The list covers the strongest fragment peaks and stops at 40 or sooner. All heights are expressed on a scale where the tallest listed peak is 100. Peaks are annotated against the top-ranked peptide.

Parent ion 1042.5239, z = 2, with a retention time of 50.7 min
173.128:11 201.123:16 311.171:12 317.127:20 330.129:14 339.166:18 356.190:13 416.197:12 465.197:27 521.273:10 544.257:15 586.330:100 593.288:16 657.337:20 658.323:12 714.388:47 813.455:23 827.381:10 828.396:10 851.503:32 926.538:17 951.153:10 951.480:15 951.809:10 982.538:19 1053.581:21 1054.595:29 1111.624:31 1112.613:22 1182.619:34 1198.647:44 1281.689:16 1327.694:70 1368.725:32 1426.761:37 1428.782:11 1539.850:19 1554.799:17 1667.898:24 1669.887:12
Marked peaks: a2 (173.13), b2 (201.12), internal-AEE (330.13), y7 (851.50), y8 (982.54), y9 (1053.58), y10 (1182.62), y11 (1281.69), y12 (1368.73), y13 (1554.80)
Best candidate: TVAEEWSVEAMPTFVFLK [90%]
Share of listed intensity explained: 23%
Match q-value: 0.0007
Order taken from the database: T1-V2, A3-E5, P12-K18

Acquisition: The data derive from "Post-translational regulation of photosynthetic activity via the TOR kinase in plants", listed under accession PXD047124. The sample material stems from Nicotiana benthamiana. The sample: material: leaf; treatment: AZD-8055 (TOR inhibitor); dose: 10 µM. Cleavage enzyme: trypsin. The instrument in this experiment was Q Exactive; ions were fragmented by HCD.